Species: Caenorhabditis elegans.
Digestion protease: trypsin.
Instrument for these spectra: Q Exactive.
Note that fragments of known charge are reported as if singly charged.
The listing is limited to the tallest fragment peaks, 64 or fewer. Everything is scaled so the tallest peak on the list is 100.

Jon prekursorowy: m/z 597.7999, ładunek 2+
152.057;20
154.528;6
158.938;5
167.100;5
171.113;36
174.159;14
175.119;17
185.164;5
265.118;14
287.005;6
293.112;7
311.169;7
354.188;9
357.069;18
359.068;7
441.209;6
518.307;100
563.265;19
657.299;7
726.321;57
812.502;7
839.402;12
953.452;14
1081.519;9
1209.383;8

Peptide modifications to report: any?
Modified: yes (carbamidomethylation on C8).

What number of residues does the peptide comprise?
10 amino acid residues.

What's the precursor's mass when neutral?
Mass (neutral) 1193.585 Da, computed as (m/z − 1.00728) × 2.

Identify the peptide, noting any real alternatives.
1. LGANLYDC[+57.0215]IR (99%)

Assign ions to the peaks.
171.113 [b2]; 175.119 [y1]; 563.265 [y4]; 726.321 [y5]; 839.402 [y6]; 953.452 [y7]; 1081.519 [y9]

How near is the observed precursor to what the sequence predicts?
The m/z calculates to 597.8004, so the error is -0.9 ppm.

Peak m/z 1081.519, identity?
The ion observed at m/z 1081.519 is y9. It represents the last 9 residues (GANLYDCIR), charge 1+.

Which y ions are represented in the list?
y1, y4, y5, y6, y7 and y9.

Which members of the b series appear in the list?
b2.